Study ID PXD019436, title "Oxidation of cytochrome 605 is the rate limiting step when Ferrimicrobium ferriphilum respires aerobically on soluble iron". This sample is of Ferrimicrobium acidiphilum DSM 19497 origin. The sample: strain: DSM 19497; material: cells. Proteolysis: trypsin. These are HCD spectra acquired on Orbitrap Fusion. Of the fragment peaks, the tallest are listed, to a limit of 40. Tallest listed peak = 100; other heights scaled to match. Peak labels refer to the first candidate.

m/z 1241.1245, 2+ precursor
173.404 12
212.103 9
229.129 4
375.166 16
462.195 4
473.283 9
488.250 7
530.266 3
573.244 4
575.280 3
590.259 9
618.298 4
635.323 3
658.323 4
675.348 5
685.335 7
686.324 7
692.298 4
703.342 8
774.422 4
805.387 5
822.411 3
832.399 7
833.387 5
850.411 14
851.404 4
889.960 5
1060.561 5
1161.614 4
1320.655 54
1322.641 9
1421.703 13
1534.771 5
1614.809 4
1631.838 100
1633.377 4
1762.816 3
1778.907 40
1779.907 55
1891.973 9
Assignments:
  473.283 y4
  1320.655 y12
  1421.703 y13
  1534.771 y14
  1631.838 y15
  1778.907 y16
  889.960 y16++
  1891.973 y17
  590.259 b6
  703.342 b7
  850.411 b8
  229.129 y2-NH3
  1614.809 y15-NH3
  685.335 b7-H2O
  686.324 b7-NH3
  832.399 b8-H2O
  833.387 b8-NH3
  675.348 a7
  822.411 a8
  212.103 internal PN
  375.166 internal PNY
  462.195 internal SPNY
  488.250 internal PNYI
  635.323 internal PNYIF
  1779.907 y16 isotope
Plausible peptides:
1. GASPNYIFPLTPSTNFSVDNLAR	0.90
Elemental formula: C112H169N29O35 | Cleavages seen: 7 of 22 | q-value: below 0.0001 | Protein's organism: Ferrimicrobium acidiphilum | Precursor neutral mass: 2480.234 Da | Peptide ends: one end was not made by the enzyme